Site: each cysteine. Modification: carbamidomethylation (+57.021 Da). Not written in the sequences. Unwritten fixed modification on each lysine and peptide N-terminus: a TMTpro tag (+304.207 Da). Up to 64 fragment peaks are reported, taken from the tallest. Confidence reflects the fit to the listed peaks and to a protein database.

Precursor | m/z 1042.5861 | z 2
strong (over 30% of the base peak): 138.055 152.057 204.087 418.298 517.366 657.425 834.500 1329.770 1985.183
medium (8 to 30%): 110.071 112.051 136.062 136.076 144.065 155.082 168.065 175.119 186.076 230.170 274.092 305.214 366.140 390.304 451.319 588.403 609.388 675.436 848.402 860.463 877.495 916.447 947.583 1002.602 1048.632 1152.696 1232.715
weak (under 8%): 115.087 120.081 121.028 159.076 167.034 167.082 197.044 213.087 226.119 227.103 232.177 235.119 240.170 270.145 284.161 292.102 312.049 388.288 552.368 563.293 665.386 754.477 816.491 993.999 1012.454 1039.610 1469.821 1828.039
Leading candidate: IVAS(+79.97)PPSTLPQGTK (almost certain, 99%)
Modifications: phosphorylation on S4
Molecular formula: C78[13C]14H157N18[15N]4O29P
Calculated monoisotopic mass: 2083.1576 Da
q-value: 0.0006
From protein: Cortactin-binding protein 2 (Cttnbp2, Q2IBD4)
Position in protein: 573-586
Stretches of unproven order: P6-S7, P10-Q11
Ion assignments: 834.50 [y5], 657.43 [b4-H3PO4], 1329.77 [y10], 418.30 [b1], 517.37 [b2], 451.32 [y1], 305.21 [intact tag], 390.30 [a1], 609.39 [y3], 1152.70 [b9-H3PO4], 947.58 [y6], 588.40 [b3], 1232.72 [y9], 1048.63 [y7], 816.49 [y5-H2O], 552.37 [y2], 1469.82 [y12-H3PO4], 226.12 [internal PQ], 665.39 [y10++], 1039.61 [b8-H3PO4], 754.48 [b5-H3PO4], 159.08 [internal GT]

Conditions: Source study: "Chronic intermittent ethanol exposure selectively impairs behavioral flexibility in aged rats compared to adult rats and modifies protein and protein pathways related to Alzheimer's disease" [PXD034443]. Taxon: Rattus norvegicus. Conditions of this sample: material: hippocampus; time: young adult (8 weeks old at start); extract: phosphopeptide enrichment; tmt mix: ethanol gavage and water gavage rats; fraction: 10. Peptides were produced with trypsin as the protease. Recorded on Q Exactive HF.